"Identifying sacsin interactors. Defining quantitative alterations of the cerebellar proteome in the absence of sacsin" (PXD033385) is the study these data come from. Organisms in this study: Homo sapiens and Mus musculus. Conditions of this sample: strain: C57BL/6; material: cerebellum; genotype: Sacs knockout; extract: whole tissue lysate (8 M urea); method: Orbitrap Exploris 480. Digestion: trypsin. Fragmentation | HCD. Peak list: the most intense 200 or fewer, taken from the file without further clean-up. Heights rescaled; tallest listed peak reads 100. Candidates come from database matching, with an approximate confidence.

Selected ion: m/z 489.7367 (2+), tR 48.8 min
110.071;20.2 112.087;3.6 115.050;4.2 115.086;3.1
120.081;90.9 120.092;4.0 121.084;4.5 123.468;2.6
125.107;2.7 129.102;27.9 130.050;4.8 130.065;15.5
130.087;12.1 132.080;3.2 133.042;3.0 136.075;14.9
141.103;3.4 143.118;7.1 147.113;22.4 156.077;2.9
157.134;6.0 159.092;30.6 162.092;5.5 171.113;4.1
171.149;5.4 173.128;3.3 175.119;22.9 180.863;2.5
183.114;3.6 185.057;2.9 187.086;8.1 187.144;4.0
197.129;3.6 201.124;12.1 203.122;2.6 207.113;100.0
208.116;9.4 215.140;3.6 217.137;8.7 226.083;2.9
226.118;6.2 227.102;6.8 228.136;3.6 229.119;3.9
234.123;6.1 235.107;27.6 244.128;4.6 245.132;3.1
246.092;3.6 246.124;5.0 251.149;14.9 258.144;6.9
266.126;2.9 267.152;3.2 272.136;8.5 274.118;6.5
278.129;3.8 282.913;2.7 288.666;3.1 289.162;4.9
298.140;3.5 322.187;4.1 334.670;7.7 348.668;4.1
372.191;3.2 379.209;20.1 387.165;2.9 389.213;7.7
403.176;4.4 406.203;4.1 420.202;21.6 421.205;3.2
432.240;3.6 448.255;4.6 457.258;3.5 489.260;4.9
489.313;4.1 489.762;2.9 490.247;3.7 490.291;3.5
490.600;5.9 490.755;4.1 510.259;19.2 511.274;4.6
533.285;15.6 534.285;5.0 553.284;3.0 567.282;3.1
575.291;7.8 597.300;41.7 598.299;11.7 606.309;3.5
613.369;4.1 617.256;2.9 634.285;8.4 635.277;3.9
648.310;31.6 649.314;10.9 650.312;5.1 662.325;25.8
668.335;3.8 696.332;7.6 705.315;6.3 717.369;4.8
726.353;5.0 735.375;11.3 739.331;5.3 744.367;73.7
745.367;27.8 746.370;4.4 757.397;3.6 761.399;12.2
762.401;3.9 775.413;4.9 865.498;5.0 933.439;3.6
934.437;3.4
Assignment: SFFSSTFR
Assignment confidence: probable, 95%
Alternatives: none found
Modified residues: none
Elemental formula: C46H63N11O13
Explained intensity: 37%
Bond coverage: 4 of 7
Protein: Exophilin-5 (Exph5, Q0VAV2)
Protein positions: 455-462
Neutral mass: 977.459 Da
Residues the ladder does not order: S1-F2, S4-T6
Fragment matches: imm(R-17) (112.087), imm(F) (120.081), imm(F) 13C (121.084), y1 (175.119), a2 (207.113), a2 13C (208.116), b2 (235.107), y2 (322.187), y5 (597.300), y5 13C (598.299), y6-18 (726.353), y6 (744.367), y6 13C (745.367), y6 13C2 (746.370)